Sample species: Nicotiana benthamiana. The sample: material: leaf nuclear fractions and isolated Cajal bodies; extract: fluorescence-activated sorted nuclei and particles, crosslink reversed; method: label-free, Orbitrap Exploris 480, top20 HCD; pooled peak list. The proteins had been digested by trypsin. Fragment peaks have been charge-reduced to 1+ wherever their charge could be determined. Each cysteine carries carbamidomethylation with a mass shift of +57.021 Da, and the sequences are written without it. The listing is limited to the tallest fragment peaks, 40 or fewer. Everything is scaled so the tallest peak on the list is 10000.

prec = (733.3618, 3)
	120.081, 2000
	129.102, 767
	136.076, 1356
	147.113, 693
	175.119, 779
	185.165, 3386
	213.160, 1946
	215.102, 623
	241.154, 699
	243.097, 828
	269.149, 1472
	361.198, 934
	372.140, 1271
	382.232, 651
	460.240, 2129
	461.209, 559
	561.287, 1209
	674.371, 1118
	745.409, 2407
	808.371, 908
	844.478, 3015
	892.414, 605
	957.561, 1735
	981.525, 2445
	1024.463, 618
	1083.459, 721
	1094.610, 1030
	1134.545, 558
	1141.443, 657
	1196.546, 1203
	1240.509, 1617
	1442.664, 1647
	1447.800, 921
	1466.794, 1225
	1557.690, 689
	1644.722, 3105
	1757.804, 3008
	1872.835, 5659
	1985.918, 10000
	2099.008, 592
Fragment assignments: 1985.918 (y17), 1872.835 (y16), 185.165 (a2), 1644.722 (y14), 1757.804 (y15), 120.081 (imm(F)), 213.160 (b2), 1442.664 (y12), 136.076 (imm(Y)), 175.119 (y1), 1557.690 (y13), 2099.008 (y18)
Putative peptide: VILDLSDFYNDREGSDLAR
Confidence: 90%
Molecular formula: C95H148N26O34 | Calculated mass: 2197.0651 Da | Intensity explained: 51% | Bond coverage: 8 of 18 | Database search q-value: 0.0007 | Observed mass: 2197.064 Da | Order not fixed by the main ion series: F8-A18
Probable co-eluting peptide: FEDNFDATSNVIVAITPTDK [z=3] - 147.113 (y1), 460.240 (y4), 561.287 (y5), 674.371 (y6), 745.409 (y7), 844.478 (y8), 957.561 (y9), 1141.443 (b10), 1240.509 (b11)